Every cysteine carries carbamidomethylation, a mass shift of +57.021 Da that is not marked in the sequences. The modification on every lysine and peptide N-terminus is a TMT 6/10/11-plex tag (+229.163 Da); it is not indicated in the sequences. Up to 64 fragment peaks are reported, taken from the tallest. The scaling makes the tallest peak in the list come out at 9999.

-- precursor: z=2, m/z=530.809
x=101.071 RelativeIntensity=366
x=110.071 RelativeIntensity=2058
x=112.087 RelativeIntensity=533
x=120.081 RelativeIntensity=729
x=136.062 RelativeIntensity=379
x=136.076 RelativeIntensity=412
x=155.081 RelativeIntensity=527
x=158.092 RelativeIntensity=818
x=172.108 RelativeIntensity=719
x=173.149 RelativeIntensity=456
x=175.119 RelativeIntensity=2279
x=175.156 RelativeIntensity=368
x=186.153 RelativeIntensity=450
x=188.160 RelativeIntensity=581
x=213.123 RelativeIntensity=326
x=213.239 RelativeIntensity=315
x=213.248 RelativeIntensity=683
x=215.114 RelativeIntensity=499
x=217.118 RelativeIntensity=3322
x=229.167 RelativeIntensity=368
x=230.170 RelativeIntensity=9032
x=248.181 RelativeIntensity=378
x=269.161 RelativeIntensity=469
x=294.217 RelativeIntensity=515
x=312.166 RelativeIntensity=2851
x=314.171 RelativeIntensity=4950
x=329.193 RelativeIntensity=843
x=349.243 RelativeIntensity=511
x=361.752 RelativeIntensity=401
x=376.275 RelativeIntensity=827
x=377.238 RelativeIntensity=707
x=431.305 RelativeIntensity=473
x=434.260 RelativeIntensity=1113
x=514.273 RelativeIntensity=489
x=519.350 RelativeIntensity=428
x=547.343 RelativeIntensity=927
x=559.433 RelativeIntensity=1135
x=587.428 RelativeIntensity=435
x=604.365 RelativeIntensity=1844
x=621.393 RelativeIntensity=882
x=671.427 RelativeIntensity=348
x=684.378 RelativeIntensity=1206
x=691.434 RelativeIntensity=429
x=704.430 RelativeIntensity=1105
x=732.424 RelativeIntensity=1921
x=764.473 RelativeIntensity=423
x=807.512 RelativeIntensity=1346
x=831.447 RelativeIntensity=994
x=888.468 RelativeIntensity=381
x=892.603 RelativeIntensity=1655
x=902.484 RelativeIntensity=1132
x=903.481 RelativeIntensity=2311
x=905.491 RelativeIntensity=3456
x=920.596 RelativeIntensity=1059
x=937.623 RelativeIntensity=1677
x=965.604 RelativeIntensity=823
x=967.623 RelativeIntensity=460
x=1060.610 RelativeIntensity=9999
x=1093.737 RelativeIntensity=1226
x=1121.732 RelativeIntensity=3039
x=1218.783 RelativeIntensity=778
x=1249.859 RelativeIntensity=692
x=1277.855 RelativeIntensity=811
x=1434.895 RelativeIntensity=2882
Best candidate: FGLGQPGR
Reliability: 98%
Molecular formula: C45[13C]4H78N13[15N]O12
Intensity explained: 45%
Bonds covered: 6 of 7
Residues whose order the peaks leave open: P6-G7
Fragment annotation:
x=101.071 RelativeIntensity=366 id=immonium Q
x=110.071 RelativeIntensity=2058 id=n/a
x=112.087 RelativeIntensity=533 id=immonium R-NH3
x=120.081 RelativeIntensity=729 id=immonium F
x=136.062 RelativeIntensity=379 id=n/a
x=136.076 RelativeIntensity=412 id=n/a
x=155.081 RelativeIntensity=527 id=n/a
x=158.092 RelativeIntensity=818 id=y1-NH3
x=172.108 RelativeIntensity=719 id=n/a
x=173.149 RelativeIntensity=456 id=n/a
x=175.119 RelativeIntensity=2279 id=y1
x=175.156 RelativeIntensity=368 id=n/a
x=186.153 RelativeIntensity=450 id=n/a
x=188.160 RelativeIntensity=581 id=n/a
x=213.123 RelativeIntensity=326 id=n/a
x=213.239 RelativeIntensity=315 id=n/a
x=213.248 RelativeIntensity=683 id=n/a
x=215.114 RelativeIntensity=499 id=y2-NH3
x=217.118 RelativeIntensity=3322 id=n/a
x=229.167 RelativeIntensity=368 id=n/a
x=230.170 RelativeIntensity=9032 id=tag ion
x=248.181 RelativeIntensity=378 id=n/a
x=269.161 RelativeIntensity=469 id=n/a
x=294.217 RelativeIntensity=515 id=n/a
x=312.166 RelativeIntensity=2851 id=y3-NH3
x=314.171 RelativeIntensity=4950 id=n/a
x=329.193 RelativeIntensity=843 id=y3
x=349.243 RelativeIntensity=511 id=a1
x=361.752 RelativeIntensity=401 id=n/a
x=376.275 RelativeIntensity=827 id=n/a
x=377.238 RelativeIntensity=707 id=b1
x=431.305 RelativeIntensity=473 id=n/a
x=434.260 RelativeIntensity=1113 id=b2
x=514.273 RelativeIntensity=489 id=y5
x=519.350 RelativeIntensity=428 id=a3
x=547.343 RelativeIntensity=927 id=b3
x=559.433 RelativeIntensity=1135 id=n/a
x=587.428 RelativeIntensity=435 id=n/a
x=604.365 RelativeIntensity=1844 id=b4
x=621.393 RelativeIntensity=882 id=n/a
x=671.427 RelativeIntensity=348 id=n/a
x=684.378 RelativeIntensity=1206 id=y7
x=691.434 RelativeIntensity=429 id=n/a
x=704.430 RelativeIntensity=1105 id=a5
x=732.424 RelativeIntensity=1921 id=b5
x=764.473 RelativeIntensity=423 id=n/a
x=807.512 RelativeIntensity=1346 id=n/a
x=831.447 RelativeIntensity=994 id=n/a
x=888.468 RelativeIntensity=381 id=n/a
x=892.603 RelativeIntensity=1655 id=n/a
x=902.484 RelativeIntensity=1132 id=n/a
x=903.481 RelativeIntensity=2311 id=n/a
x=905.491 RelativeIntensity=3456 id=n/a
x=920.596 RelativeIntensity=1059 id=n/a
x=937.623 RelativeIntensity=1677 id=n/a
x=965.604 RelativeIntensity=823 id=n/a
x=967.623 RelativeIntensity=460 id=n/a
x=1060.610 RelativeIntensity=9999 id=precursor
x=1093.737 RelativeIntensity=1226 id=n/a
x=1121.732 RelativeIntensity=3039 id=n/a
x=1218.783 RelativeIntensity=778 id=n/a
x=1249.859 RelativeIntensity=692 id=n/a
x=1277.855 RelativeIntensity=811 id=n/a
x=1434.895 RelativeIntensity=2882 id=n/a

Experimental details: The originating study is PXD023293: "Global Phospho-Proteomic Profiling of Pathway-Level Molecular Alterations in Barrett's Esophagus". Species: Homo sapiens. The digesting enzyme was trypsin. Mass spectrometer: Q Exactive HF-X. Fragments with a clear isotope pattern were recalculated as singly charged ions.